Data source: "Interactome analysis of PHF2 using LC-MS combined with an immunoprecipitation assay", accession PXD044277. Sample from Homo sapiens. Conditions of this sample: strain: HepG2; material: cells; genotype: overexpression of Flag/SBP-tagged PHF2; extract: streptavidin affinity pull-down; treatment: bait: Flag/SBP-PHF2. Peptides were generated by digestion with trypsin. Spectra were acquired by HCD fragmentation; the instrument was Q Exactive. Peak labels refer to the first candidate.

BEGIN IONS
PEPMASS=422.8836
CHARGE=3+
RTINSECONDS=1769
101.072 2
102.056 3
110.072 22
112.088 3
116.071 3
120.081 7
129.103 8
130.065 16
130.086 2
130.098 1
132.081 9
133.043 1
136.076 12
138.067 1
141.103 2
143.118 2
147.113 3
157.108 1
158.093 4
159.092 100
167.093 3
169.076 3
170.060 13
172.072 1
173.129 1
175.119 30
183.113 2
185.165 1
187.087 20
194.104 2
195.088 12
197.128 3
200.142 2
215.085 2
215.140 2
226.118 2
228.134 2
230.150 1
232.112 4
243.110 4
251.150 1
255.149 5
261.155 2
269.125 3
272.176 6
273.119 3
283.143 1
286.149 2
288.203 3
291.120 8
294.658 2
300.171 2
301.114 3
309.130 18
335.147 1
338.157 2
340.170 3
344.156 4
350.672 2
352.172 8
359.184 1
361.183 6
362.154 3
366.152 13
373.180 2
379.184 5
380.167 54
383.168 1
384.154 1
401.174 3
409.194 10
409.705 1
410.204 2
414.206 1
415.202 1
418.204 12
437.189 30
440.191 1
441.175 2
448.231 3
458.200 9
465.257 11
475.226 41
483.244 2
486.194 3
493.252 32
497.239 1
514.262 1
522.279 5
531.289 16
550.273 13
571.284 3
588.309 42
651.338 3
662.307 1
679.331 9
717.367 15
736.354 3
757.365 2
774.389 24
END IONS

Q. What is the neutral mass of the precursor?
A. 1265.629 Da, calculated as (m/z − 1.00728) × 3.

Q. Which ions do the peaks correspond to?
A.
  175.12 y1 +R
  361.18 y2 +E[+57.0215]
  475.23 y3 +N
  588.31 y4 +L
  294.66 y4++
  774.39 y5 +W
  195.09 b2 +HG
  309.13 b3 +N
  380.17 b4 +A
  493.25 b5 +L
  679.33 b6 +W
  340.17 b6++
  157.11 y1-H2O
  158.09 y1-NH3
  344.16 y2-NH3
  458.20 y3-NH3
  571.28 y4-NH3
  286.15 y4-NH3++
  757.37 y5-NH3
  379.18 y5-NH3++
  291.12 b3-H2O
  362.15 b4-H2O
  662.31 b6-NH3
  167.09 a2
  352.17 a4
  465.26 a5
  651.34 a6
  172.07 internal GN
  228.13 internal LN
  243.11 internal GNA
  272.18 internal LW-CO
  273.12 internal NE[+57.0215]-CO
  300.17 internal LW
  301.11 internal NE[+57.0215]
  110.07 imm H
  112.09 imm R-NH3
  159.09 imm W

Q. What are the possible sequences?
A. HGNALWLNE[+57.0215]R
Match probability: 90%

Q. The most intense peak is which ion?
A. It is imm W at m/z 159.092: the immonium ion of tryptophan.

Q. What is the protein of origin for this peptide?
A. Propionyl-CoA carboxylase alpha chain, mitochondrial (PCCA, P05165), residues 279 to 288.

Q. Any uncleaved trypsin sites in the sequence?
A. Zero missed sites.

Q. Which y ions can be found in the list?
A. y1, y2, y3, y4 and y5.